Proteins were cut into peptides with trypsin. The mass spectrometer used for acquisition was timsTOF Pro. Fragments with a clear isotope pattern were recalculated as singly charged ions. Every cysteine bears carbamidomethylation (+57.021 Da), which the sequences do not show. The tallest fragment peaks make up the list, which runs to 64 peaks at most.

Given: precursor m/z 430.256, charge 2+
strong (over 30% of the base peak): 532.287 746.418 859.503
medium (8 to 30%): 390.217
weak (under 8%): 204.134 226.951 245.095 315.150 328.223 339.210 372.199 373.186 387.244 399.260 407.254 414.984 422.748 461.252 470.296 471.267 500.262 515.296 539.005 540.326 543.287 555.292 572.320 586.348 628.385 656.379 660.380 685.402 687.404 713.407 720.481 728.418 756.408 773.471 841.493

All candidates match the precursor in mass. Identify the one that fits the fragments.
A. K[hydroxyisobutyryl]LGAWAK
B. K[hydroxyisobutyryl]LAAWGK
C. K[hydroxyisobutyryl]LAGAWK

B, K[hydroxyisobutyryl]LAAWGK. b and y ions matched to peaks: 3 for A, 9 for B and 5 for C.

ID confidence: 90%
Interpreted peaks: 859.503 (prec), 532.287 (y5), 390.217 (y3), 328.223 (b2), 399.260 (b3), 461.252 (y4), 470.296 (b4), 656.379 (b5), 628.385 (a5), 713.407 (b6), 685.402 (a6), 373.186 (y3-NH3), 204.134 (y2)